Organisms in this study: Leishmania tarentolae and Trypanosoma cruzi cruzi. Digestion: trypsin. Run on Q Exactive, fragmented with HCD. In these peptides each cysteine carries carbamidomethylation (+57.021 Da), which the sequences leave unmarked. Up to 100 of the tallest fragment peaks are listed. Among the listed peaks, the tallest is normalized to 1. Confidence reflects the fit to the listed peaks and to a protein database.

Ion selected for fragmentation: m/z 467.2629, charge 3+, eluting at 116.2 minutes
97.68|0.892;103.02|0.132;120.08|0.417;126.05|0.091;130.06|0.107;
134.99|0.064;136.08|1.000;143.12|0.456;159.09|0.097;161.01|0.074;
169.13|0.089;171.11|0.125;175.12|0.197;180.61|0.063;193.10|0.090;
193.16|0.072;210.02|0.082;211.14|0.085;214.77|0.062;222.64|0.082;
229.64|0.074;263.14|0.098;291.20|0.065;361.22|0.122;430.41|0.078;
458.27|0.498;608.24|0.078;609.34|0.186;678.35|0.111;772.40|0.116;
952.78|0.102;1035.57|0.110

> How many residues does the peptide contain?
13 amino acid residues.

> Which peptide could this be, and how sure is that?
AVPPPLFGYPVSR (confidence 99%)

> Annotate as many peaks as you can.
ion	m/z
y1	175.12
y3	361.22
y4	458.27
y4++	229.64
y6	678.35
y9	1035.57
b2	171.11
a2	143.12
internal PL	211.14
internal PPPLFG	609.34
imm F	120.08
imm Y	136.08

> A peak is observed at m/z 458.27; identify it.
m/z 458.27 corresponds to y4, i.e. the last 4 residues (PVSR), charge 1+.

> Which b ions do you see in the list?
b2.

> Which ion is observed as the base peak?
Ion: imm Y. m/z: 136.08. Corresponds to the immonium ion of tyrosine.